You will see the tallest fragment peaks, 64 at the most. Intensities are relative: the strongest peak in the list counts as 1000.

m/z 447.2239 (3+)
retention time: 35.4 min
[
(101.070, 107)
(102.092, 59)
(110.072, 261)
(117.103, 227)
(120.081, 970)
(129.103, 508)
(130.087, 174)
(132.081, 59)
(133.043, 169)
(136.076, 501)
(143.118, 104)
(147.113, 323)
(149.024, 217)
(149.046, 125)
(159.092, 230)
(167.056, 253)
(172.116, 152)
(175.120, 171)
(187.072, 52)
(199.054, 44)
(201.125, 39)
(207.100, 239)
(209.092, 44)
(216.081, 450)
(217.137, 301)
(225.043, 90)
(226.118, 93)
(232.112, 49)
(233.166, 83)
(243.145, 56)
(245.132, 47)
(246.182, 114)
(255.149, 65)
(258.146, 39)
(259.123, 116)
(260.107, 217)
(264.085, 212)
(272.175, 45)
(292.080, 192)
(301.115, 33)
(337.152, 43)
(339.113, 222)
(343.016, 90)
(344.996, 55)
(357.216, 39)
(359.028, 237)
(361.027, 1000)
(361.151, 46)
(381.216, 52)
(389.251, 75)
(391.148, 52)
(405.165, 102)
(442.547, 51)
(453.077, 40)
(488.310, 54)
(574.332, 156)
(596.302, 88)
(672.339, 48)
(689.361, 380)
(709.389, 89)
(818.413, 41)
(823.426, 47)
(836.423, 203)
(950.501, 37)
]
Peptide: VC(+57.02)MLFNGQDKK (98%)
Molecular formula: C57H94N16O17S2
Calculated monoisotopic mass: 1338.6424 Da
Precursor mass error: +5.5 ppm
Intensity explained: 32%
Bond coverage: 5 of 10
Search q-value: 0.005
From protein: Uncharacterized protein (FUT82_00265, A0AAE6IRW9)
Measured neutral mass: 1338.650 Da
Assigned peaks: 101.070: imm. Q; 120.081: imm. F; 129.103: y1-H2O; 130.087: y1-NH3; 133.043: imm. C(cam); 147.113: y1; 232.112: a2; 260.107: b2; 301.115: int GQD; 391.148: b3; 405.165: int C(+57.02)ML; 672.339: y6-NH3; 689.361: y6; 818.413: y7-H2O; 836.423: y7

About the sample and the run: Proteins were cut into peptides with trypsin. What were the spectra measured on? Q Exactive.